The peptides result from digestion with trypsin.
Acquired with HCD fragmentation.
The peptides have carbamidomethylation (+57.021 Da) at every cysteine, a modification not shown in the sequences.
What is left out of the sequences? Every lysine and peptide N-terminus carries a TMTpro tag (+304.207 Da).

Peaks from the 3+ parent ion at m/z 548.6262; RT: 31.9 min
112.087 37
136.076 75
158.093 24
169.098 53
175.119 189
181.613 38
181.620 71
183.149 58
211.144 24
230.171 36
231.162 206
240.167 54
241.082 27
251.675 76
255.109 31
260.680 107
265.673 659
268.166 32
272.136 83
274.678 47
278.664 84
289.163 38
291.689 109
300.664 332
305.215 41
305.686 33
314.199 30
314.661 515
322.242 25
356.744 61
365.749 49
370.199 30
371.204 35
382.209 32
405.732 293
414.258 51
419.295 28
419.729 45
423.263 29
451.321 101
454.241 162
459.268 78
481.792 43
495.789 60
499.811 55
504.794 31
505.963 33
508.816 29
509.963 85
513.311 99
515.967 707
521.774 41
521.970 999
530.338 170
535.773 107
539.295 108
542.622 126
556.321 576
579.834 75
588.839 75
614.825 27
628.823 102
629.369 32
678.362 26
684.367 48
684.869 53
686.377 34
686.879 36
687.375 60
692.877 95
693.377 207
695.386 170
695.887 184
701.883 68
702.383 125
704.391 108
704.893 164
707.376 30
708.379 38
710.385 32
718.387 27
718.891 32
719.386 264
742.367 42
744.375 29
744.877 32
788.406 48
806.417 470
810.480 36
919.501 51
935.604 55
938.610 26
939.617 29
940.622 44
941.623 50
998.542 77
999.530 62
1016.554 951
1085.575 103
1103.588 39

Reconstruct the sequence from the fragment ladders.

Converting the precursor at m/z 548.6262 (3+) to neutral mass gives 1642.857 Da.

y series, C-terminal end first, starting from the mass of water plus a proton (19.018):
y1 175.119: +156.101 = R
y2 289.163: +114.044 = N
y4 459.268: +170.105 = possibly A + V, or G + L/I (order not shown)
y5 556.321: +97.053 = P
y6 719.386: +163.065 = Y
y7 806.417: +87.031 = S
y8 919.501: +113.084 = L/I
y9 1016.554: +97.053 = P
The whole peptide (MH+) lies 627.31 above the last y ion, matching possibly C(+57.02) + Y, after taking off the terminal +304.21 (order not shown)

Combined: <627.31>PLSYP<170.105>NR. These steps give only the mass of each gap. L stands for leucine or isoleucine, which have the same mass.

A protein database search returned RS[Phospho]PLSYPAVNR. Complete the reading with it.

[TMTpro]-RS[Phospho] weighs 627.307, for the gap of 627.31.
AV weighs 170.106, for the gap of 170.105.
Calculated mass 1642.852 Da; observed 1642.857 Da.

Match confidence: high
Fragment assignments: 175.119 y1; 289.163 y2; 459.268 y4; 556.321 y5; 278.664 y5^2+; 719.386 y6; 806.417 y7; 919.501 y8; 1016.554 y9; 231.162 b1^2+; 314.661 b2^2+; 419.729 b4^2+; 628.823 b8^2+; 678.362 b9^2+; 158.093 y1-17; 272.136 y2-17; 371.204 y3-17; 539.295 y5-17; 788.406 y7-18; 998.542 y9-18; 999.530 y9-17; 1085.575 y10-98; 530.338 b2-98; 265.673 b2-98^2+; 314.199 b3-98^2+; 414.258 b5-98^2+; 454.241 b5-18^2+; 495.789 b6-98^2+; 535.773 b6-18^2+; 579.834 b8-98^2+; 629.369 b9-98^2+; 515.967 p-98^3+; 542.622 p-18^3+; 169.098 PA internal; 183.149 PL-28 internal; 211.144 PL internal; 268.166 PAV internal; 382.209 PAVN internal; 112.087 immonium R-17; 136.076 immonium Y; 305.215 cleaved tag